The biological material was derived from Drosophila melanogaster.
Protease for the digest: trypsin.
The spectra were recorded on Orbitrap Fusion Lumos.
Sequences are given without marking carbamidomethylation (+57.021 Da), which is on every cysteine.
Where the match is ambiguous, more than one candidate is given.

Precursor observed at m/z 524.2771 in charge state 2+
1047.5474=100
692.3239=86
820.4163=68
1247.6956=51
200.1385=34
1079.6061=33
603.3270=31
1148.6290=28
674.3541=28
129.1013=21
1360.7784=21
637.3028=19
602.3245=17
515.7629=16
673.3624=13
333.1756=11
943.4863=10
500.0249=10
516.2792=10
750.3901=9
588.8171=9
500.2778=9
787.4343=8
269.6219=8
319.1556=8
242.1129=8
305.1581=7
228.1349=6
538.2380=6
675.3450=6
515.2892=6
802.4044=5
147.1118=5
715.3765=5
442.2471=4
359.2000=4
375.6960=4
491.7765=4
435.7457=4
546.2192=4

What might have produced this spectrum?
NIKPFDGEK
Conf.: 98%

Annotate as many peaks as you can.
129.1013: y1-H2O | 147.1118: y1 | 200.1385: a2 | 228.1349: b2 | 333.1756: y3 | 515.7629: p-NH3 2+ | 546.2192: internal PFDGE | 692.3239: y6 | 715.3765: b6 | 802.4044: y7-H2O | 820.4163: y7 | 1047.5474: p
Likely co-fragmented peptide: ASTLASGVPSR (2+, m/z 523.29): 359.2000: y3 | 515.2892: y5 | 602.3245: y6 | 673.3624: y7